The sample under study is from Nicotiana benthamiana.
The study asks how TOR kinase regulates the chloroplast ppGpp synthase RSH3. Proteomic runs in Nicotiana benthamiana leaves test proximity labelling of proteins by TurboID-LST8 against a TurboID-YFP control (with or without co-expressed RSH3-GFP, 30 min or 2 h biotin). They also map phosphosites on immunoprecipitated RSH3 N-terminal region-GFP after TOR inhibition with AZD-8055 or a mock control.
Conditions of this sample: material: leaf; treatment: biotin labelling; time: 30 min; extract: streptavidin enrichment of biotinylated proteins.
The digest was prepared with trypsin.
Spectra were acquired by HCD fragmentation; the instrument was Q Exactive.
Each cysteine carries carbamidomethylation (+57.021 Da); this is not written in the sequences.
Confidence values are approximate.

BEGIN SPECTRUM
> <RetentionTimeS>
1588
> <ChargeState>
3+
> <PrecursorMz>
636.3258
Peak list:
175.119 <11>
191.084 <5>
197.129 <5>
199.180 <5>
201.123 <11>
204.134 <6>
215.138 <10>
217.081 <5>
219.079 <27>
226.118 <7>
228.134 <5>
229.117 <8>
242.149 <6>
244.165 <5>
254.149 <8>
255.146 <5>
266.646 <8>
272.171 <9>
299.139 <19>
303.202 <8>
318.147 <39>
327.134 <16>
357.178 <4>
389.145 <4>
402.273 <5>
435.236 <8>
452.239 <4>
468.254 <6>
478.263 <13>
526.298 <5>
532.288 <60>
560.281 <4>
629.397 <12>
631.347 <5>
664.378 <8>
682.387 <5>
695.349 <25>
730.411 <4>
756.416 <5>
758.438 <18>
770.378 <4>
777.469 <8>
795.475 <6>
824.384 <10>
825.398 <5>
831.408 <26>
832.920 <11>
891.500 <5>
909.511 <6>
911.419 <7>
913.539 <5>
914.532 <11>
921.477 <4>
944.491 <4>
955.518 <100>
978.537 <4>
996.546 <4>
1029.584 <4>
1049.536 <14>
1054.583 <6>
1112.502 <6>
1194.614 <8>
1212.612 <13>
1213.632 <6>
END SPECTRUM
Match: ELSRPVLGGSSEYPYPR 99%
Molecular formula: C85H131N23O27
Backbone bonds with an ion: 11 of 16
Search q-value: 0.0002
Labelled peaks: y1 (175.119) | y2 (272.171) | y3 (435.236) | y4 (532.288) | y4^2 (266.646) | y5 (695.349) | y6 (824.384) | y7 (911.419) | y10 (1112.502) | y15^2 (832.920) | b6 (682.387) | b7 (795.475) | b9 (909.511) | b10 (996.546) | b12 (1212.612) | y2-NH3 (255.146) | b4-H2O (468.254) | b6-H2O (664.378) | b7-H2O (777.469) | b9-H2O (891.500) | b10-H2O (978.537) | b12-H2O (1194.614) | a2 (215.138) | LGG internal (228.134)
Probable second peptide in the scan: M(ox)AVPQVEDIVR [z=2] - b2 (219.079) | b3 (318.147) | y6 (730.411) | y8 (955.518) | y9 (1054.583)